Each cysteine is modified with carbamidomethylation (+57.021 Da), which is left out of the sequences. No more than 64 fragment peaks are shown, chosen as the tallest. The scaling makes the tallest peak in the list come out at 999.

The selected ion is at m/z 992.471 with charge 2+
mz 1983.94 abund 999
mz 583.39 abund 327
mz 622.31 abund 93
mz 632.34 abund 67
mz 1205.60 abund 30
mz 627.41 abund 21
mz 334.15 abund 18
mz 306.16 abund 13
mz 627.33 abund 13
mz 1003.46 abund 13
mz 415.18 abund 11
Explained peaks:
y_13	1205.60
precursor	1983.94
Best match: GEVTFNMGTDSAPTATISGK
Posterior probability: 60%
Other candidates: none
Precursor neutral mass: 1982.927 Da

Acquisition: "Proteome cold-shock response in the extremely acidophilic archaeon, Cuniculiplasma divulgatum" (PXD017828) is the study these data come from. The sample was taken from Cuniculiplasma divulgatum. Cells bead-beaten in ammonium bicarbonate with protease inhibitors; RapiGest denaturation, DTT/iodoacetamide, overnight trypsin digestion; glycophosphorylase B standard spiked; nanoACQUITY UPLC with SYNAPT G2-Si label-free quantification. Sample details: strain: S5 (JCM 30642T); material: cells; medium: modified DSMZ medium 88. Protease for the digest: trypsin.